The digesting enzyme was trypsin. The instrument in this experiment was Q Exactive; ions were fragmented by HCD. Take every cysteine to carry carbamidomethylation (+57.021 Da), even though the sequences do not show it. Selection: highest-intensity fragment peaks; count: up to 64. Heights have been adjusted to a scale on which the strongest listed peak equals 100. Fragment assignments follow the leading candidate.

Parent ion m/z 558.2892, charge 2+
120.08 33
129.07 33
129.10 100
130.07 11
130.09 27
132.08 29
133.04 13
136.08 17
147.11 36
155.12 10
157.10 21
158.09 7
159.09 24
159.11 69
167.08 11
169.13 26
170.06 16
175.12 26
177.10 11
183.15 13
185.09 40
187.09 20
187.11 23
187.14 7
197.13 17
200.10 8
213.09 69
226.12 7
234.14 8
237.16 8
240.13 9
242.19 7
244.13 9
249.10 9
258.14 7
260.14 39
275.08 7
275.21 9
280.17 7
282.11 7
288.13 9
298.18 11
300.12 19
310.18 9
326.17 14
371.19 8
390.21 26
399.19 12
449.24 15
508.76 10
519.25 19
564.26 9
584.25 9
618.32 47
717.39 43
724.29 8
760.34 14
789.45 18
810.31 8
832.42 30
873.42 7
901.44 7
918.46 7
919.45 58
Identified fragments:
y1-NH3	158.09
a2	169.13
y1	175.12
b2	197.13
PSN(+0.98)-H2O internal	282.11
PSN(+0.98) internal	300.12
a4	371.19
y4	390.21
b4	399.19
y10(2+)	508.76
y5	519.25
y6	618.32
y7	717.39
y8	832.42
y9-H2O	901.44
y9	919.45
Possible identities:
  VPSN(+0.98)VVEGSAR (very strong, 99%)
Chemical formula: C46H78N14O18
Precursor error: +1.8 ppm
Cleavages seen: 8 of 10
Residues the ladder does not order: G8-A10